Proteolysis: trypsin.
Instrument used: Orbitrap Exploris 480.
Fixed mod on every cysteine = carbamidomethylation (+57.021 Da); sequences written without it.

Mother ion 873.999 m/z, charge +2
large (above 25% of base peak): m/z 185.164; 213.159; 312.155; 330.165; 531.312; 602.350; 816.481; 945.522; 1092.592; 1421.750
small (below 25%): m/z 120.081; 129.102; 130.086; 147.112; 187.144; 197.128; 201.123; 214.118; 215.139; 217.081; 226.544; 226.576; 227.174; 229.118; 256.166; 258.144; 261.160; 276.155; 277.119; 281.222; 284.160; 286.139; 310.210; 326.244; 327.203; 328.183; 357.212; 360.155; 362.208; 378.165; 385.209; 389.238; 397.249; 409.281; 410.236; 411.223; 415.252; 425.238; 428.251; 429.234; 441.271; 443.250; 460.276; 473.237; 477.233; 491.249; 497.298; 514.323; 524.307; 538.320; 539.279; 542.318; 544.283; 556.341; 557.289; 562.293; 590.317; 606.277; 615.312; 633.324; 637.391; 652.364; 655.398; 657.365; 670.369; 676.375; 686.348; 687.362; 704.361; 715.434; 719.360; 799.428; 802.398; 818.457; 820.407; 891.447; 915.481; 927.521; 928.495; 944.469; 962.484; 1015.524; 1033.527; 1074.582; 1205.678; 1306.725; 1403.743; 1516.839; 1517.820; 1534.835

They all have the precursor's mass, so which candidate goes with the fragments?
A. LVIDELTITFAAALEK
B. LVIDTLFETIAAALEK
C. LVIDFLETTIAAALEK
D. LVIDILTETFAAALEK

Answer: B, LVIDTLFETIAAALEK.

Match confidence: firm, 99%
Identified fragments: imm. F = 120.08; y1-H2O+ = 129.10; y1-NH3+ = 130.09; y1+ = 147.11; a2+ = 185.16; internal TL-CO = 187.14; internal TL-H2O = 197.13; internal ID-CO = 201.12; b2+ = 213.16; internal AAA = 214.12; internal TL = 215.14; internal DT = 217.08; internal ID = 229.12; internal IAA = 256.17; y2-H2O+ = 258.14; internal LF = 261.16; y2+ = 276.16; internal FE = 277.12; internal IDT-H2O = 312.16; b3+ = 326.24; internal IAAA = 327.20; internal IDT = 330.17; internal TIAA = 357.21; internal FET-H2O = 360.16; internal TLF = 362.21; internal FET = 378.17; internal AALE = 385.21; y3+ = 389.24; internal VIDT = 429.23; b4+ = 441.27; y4-NH3+ = 443.25; y4+ = 460.28; internal DTLF = 477.23; internal TLFE = 491.25; a5+ = 514.32; b5-H2O+ = 524.31; y5+ = 531.31; b5+ = 542.32; y6+ = 602.35; b6-H2O+ = 637.39; b6+ = 655.40; y7+ = 715.43; y8+ = 816.48; y9-H2O+ = 927.52; y9-NH3+ = 928.50; y9+ = 945.52; y10-H2O+ = 1074.58; y10+ = 1092.59; y11+ = 1205.68; y12+ = 1306.73; y13-H2O+ = 1403.74; y13+ = 1421.75; y14-NH3+ = 1517.82; y14+ = 1534.84